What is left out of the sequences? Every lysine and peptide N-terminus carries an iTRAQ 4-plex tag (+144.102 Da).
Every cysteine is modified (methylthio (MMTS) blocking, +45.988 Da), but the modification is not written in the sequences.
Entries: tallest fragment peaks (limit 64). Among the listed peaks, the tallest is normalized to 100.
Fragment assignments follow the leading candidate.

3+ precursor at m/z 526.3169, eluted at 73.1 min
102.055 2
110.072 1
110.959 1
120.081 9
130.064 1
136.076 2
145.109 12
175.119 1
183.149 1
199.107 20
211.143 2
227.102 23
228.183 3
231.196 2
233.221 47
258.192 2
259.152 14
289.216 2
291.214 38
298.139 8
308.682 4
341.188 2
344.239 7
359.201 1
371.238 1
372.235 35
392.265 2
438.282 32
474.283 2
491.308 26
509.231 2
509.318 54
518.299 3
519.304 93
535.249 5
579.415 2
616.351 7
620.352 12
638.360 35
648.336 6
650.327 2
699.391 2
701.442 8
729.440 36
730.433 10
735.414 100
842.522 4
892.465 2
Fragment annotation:
291.214  y1
438.282  y2
509.318  y3
638.360  y4
735.414  y5
259.152  b1
372.235  b2
519.304  b3
616.351  b4
729.440  b5
842.522  b6
620.352  y4-H2O
344.239  a2
491.308  a3
701.442  a5
183.149  internal PL-CO
199.107  internal PE-CO
211.143  internal PL
227.102  internal PE
298.139  internal PEA
102.055  E immonium
120.081  F immonium
145.109  tag ion
Sequence: NLFPLLPEAFK
Reliability: confident
Molecular formula: C72[13C]6H121N15[15N]2O17 | Theoretical neutral mass: 1575.9268 Da | Mass error: +1.3 ppm | Explained intensity: 84% | Bond coverage: 10 of 10 | Observed mass: 1575.929 Da | Order not fixed by the main ion series: none

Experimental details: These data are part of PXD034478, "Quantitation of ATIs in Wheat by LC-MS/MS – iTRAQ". Species in the dataset: Triticum aestivum and Triticum turgidum subsp. durum. Conditions of this sample: material: wholemeal flour (grain); extract: total extractable protein (50% 1-propanol, Tris-HCl, DTT), tryptic peptides; itraq mix: control cultivar (114, 116) and ATI-silenced line (115, 117). Digestion was done with trypsin. These spectra were measured on Q Exactive HF.